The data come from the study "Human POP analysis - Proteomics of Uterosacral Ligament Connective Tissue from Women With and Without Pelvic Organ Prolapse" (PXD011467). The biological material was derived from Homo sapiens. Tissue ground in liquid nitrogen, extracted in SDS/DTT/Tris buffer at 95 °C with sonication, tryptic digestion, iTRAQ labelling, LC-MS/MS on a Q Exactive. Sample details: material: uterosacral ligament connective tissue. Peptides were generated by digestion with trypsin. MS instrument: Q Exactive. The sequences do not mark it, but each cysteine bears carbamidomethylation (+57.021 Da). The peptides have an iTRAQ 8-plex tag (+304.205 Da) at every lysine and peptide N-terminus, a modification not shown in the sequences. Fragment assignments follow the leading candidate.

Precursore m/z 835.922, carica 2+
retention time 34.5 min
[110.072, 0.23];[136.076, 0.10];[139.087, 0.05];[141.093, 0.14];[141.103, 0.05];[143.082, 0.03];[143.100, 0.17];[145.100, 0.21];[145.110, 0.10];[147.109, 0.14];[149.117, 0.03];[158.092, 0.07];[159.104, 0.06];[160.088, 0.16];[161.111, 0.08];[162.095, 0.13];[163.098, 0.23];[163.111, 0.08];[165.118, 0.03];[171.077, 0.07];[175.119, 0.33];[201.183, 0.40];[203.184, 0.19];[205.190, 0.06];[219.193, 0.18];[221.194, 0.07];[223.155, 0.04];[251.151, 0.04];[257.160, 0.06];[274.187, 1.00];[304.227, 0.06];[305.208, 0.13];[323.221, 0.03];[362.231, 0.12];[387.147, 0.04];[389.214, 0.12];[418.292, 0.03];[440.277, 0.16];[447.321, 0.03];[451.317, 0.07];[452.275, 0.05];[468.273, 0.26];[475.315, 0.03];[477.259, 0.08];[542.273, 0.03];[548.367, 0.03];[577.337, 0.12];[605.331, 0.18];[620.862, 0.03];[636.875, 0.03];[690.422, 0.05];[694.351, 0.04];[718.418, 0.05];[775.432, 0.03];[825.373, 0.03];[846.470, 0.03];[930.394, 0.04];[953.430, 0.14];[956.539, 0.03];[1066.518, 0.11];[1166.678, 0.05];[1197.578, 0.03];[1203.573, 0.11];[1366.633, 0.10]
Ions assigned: y1 (175.119), y2 (274.187), y3 (389.214), y7 (825.373), y9 (953.430), y10 (1066.518), y11 (1203.573), b1 (468.273), b2 (605.331), b3 (718.418), b4 (775.432), b5 (846.470), y1-NH3 (158.092), y2-NH3 (257.160), a1 (440.277), a2 (577.337), a3 (690.422), int(HL-CO) (223.155), int(HL) (251.151), int(GDDV) (387.147), imm(H) (110.072), imm(Y) (136.076)
Ranking:
* YHLGAYTGDDVR 99%
Chemical formula: C67[13C]7H111N20[15N]O23; Share of listed intensity explained: 47%; Backbone bonds with an ion: 8 of 11; Order not shown by the fragments: Y6-D9